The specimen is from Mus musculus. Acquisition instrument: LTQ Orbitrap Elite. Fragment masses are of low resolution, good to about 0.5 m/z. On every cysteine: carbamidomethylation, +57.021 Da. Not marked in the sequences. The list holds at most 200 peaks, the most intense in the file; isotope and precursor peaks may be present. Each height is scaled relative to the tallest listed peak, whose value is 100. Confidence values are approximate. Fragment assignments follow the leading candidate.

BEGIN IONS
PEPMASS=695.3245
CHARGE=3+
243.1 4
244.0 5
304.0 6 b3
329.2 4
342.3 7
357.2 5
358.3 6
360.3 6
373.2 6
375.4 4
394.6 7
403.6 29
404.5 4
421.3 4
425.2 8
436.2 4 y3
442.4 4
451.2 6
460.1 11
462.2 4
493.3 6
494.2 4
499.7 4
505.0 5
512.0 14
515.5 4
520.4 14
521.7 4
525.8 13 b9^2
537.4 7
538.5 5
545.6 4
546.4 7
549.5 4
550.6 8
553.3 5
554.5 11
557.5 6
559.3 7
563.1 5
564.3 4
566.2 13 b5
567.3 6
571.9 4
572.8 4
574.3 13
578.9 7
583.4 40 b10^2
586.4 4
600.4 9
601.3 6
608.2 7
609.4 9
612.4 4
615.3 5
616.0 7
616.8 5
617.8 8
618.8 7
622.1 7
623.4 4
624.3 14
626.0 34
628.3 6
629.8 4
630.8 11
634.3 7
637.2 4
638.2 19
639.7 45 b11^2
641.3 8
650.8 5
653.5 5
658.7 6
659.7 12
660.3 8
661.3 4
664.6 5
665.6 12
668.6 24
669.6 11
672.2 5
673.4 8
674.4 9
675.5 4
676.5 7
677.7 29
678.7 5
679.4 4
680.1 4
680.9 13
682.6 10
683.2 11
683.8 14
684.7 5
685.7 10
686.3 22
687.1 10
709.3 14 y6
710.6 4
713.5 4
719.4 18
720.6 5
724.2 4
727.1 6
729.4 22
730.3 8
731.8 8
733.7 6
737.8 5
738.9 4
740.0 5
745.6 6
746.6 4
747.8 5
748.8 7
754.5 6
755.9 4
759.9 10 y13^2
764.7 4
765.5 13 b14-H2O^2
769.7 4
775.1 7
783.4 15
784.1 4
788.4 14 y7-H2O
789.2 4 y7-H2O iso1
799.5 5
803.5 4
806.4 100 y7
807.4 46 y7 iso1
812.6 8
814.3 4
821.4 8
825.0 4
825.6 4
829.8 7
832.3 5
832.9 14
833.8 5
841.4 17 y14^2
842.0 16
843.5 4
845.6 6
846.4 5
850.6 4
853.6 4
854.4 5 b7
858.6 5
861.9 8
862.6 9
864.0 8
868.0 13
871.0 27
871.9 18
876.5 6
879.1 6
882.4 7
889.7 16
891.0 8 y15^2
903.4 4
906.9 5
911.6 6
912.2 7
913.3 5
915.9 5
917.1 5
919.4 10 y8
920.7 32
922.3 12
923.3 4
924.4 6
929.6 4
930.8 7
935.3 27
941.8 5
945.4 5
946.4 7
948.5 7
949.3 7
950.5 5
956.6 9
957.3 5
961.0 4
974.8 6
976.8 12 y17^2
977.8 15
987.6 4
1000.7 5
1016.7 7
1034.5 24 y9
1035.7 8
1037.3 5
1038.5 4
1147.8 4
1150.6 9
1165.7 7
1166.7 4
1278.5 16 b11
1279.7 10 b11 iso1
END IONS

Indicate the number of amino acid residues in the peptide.
18 residues.

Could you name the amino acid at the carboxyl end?
Lysine, written K.

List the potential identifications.
1. MGDVYKCPVDLPTATCEK | almost certain, 99%

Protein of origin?
Integrin alpha-2 (Itga2, Q62469), residues 74 to 91.

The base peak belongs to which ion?
The signal at m/z 806.4 is annotated y7: the last 7 residues (PTATCEK), charge 1+.

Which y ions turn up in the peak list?
y3, y6, y7, y8, y9, y13, y14, y15 and y17.